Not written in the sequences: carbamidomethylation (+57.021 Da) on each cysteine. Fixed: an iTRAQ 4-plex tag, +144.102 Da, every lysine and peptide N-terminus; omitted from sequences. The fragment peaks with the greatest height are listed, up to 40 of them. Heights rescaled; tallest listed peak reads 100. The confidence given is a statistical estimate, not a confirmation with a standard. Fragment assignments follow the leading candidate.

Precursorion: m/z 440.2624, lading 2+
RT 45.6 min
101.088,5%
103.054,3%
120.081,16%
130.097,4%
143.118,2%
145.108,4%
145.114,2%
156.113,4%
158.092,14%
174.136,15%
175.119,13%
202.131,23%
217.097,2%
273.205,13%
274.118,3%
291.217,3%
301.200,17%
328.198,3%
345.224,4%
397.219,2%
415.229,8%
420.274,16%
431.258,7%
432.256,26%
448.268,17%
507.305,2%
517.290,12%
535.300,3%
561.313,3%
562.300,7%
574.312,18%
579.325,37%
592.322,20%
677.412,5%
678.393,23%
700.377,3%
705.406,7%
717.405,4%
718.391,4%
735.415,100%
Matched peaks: 175.119 y1 +R | 345.224 y3 +GL | 432.256 y4 +S | 579.325 y5 +F | 678.393 y6 +V | 202.131 b1 +G | 301.200 b2 +V | 448.268 b3 +F | 535.300 b4 +S | 592.322 b5 +G | 705.406 b6 +L | 158.092 y1-NH3 | 328.198 y3-NH3 | 415.229 y4-NH3 | 561.313 y5-H2O | 562.300 y5-NH3 | 517.290 b4-H2O | 574.312 b5-H2O | 174.136 a1 | 273.205 a2 | 420.274 a3 | 507.305 a4 | 677.412 a6 | 431.258 p-H2O++ | 120.081 F immonium | 145.108 whole tag
Leading candidate: GVFSGLR
ID confidence: 0.99
Mods: only the fixed ones | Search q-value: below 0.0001 | Residues whose order the peaks leave open: none

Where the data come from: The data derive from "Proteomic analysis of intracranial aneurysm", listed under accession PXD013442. Organism: Homo sapiens. Sample conditions: material: brain vessel tissue; groups in itraq mix: control and three intracranial aneurysm subgroups (pooled). Enzyme used for proteolysis: trypsin. Data were collected with HCD fragmentation on LTQ Orbitrap.